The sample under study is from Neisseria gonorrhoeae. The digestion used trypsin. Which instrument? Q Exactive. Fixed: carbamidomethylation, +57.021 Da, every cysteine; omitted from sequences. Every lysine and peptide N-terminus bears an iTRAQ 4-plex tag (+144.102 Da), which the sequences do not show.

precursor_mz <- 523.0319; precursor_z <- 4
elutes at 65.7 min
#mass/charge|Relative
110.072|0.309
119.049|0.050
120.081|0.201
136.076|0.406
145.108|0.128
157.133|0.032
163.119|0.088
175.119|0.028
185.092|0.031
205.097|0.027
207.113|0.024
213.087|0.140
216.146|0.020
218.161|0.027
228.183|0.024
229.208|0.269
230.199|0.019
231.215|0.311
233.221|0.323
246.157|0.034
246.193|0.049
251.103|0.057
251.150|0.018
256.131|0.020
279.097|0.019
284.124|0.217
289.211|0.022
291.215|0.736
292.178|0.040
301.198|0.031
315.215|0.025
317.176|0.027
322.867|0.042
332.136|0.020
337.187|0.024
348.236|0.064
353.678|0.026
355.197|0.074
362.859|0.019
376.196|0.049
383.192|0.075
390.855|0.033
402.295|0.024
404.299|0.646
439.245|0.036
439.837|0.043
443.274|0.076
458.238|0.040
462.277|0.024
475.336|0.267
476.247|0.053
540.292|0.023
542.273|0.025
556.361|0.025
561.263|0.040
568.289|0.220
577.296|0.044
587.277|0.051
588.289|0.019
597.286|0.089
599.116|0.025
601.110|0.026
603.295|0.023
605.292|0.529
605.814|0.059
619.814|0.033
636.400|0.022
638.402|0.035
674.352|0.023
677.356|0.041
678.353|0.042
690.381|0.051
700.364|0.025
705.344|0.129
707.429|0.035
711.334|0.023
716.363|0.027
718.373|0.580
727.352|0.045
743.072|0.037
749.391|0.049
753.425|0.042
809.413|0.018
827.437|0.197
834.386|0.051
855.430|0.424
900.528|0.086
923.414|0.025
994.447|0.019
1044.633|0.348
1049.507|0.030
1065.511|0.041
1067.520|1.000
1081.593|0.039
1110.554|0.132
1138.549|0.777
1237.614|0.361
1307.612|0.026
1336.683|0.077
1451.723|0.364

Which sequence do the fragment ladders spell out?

The neutral mass calculated from the precursor m/z 523.0319 and charge 4+ is 2088.098 Da.

For the y series, read from the C-terminus and start from water plus a proton (19.018):
y1 291.215: +272.197 = K(+144.10)
y2 404.299: +113.084 = L/I
y3 475.336: +71.037 = A
y4 638.402: +163.066 = Y
y5 753.425: +115.023 = D
MH+ exceeds the last y ion by 1335.68, corresponding to a gap, not read here

b series, reading in from the N-terminus, initial value a proton (1.007):
b1 246.157: +245.150 = T with the terminal +144.10
b3 476.247: +230.090 = tentatively E + T, or M + V, order unknown
b4 605.292: +129.045 = E
b5 718.373: +113.081 = L/I
b6 855.430: +137.057 = H
b8 1067.520: +212.090 = tentatively D + P, order unknown
b9 1138.549: +71.029 = A
b10 1237.614: +99.065 = V
b11 1336.683: +99.069 = V
b12 1451.723: +115.040 = D

Combined: T(230.090 Da)ELH(212.090 Da)AVVDYALK. These steps give only the mass of each gap. Any L could be I.

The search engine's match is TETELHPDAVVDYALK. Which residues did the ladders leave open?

230.090 Da is ET, whose residues add up to 230.090.
212.090 Da is PD, whose residues add up to 212.080.
The whole peptide comes to 2088.098 Da, against 2088.098 measured.

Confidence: 0.99
Peak identities: 291.215 is y1 +K, 404.299 is y2 +L, 475.336 is y3 +A, 638.402 is y4 +Y, 753.425 is y5 +D, 246.157 is b1 +T, 476.247 is b3 +ET, 605.292 is b4 +E, 718.373 is b5 +L, 855.430 is b6 +H, 1067.520 is b8 +PD, 1138.549 is b9 +A, 1237.614 is b10 +V, 1336.683 is b11 +V, 1451.723 is b12 +D, 458.238 is b3-H2O, 587.277 is b4-H2O, 700.364 is b5-H2O, 1049.507 is b8-H2O, 218.161 is a1, 577.296 is a4, 690.381 is a5, 827.437 is a6, 1110.554 is a9, 185.092 is internal PD-CO, 213.087 is internal PD, 251.103 is internal DY-CO, 251.150 is internal LH, 279.097 is internal DY, 284.124 is internal PDA, 383.192 is internal PDAV, 597.286 is internal PDAVVD, 110.072 is immonium H, 136.076 is immonium Y, 145.108 is tag ion